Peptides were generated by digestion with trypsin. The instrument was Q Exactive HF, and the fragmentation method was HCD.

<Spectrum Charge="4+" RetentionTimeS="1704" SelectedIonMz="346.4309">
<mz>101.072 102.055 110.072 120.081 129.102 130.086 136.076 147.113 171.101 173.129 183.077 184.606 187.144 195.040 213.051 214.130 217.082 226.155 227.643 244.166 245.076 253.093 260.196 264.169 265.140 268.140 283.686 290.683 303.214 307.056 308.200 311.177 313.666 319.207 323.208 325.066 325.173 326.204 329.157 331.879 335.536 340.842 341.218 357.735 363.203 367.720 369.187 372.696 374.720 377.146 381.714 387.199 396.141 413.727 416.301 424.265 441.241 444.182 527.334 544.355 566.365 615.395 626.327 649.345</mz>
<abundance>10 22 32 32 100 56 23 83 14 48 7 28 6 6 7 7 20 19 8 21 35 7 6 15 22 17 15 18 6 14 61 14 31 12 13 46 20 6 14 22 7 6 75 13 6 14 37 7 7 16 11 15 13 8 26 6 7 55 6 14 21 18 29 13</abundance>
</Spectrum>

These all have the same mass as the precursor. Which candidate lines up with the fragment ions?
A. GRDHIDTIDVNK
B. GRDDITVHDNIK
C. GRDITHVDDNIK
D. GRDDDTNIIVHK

GRDDITVHDNIK, choice B.

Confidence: 99%
Assignments: imm. H = 110.072, y1-18 = 129.102, y1-17 = 130.086, y1 = 147.113, b2 = 214.130, y2 = 260.196, y5^2+ = 313.666, b3 = 329.157, y6^2+ = 363.203, y7^2+ = 413.727, b4 = 444.182, y5 = 626.327